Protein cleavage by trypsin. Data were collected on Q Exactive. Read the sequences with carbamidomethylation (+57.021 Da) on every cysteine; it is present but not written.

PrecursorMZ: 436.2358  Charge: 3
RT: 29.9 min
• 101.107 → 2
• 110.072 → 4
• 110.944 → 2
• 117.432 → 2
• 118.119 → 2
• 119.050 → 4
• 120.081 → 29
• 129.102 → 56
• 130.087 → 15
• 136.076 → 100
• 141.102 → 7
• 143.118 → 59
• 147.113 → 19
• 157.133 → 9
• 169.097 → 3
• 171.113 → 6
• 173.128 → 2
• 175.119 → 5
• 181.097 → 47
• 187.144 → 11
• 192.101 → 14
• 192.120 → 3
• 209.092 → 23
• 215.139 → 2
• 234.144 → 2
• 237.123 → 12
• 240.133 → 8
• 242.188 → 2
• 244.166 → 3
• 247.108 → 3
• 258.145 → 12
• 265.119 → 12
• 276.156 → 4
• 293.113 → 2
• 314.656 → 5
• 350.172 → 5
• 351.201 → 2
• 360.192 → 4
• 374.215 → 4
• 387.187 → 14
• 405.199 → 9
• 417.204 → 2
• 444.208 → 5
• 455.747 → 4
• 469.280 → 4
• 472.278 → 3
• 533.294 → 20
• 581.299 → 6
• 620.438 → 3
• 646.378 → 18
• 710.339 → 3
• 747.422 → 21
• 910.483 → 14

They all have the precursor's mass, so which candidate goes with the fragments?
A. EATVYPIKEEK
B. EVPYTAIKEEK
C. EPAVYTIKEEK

Candidate C. Matching the b and y ions to the spectrum gives 5 for A, 5 for B and 9 for C.

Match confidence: 99%
Labelled peaks:
- 147.11: y1
- 276.16: y2
- 405.20: y3
- 533.29: y4
- 646.38: y5
- 747.42: y6
- 374.22: y6²⁺
- 910.48: y7
- 455.75: y7²⁺
- 129.10: y1-H2O
- 130.09: y1-NH3
- 258.15: y2-H2O
- 387.19: y3-H2O
- 209.09: b2-H2O
- 141.10: int(PA-CO)
- 143.12: int(AV-CO)
- 169.10: int(PA)
- 171.11: int(AV)
- 187.14: int(TI-CO)
- 215.14: int(TI)
- 237.12: int(YT-CO)
- 242.19: int(IK)
- 247.11: int(YT-H2O)
- 265.12: int(YT)
- 472.28: int(TIKE)
- 101.11: imm(K)
- 136.08: imm(Y)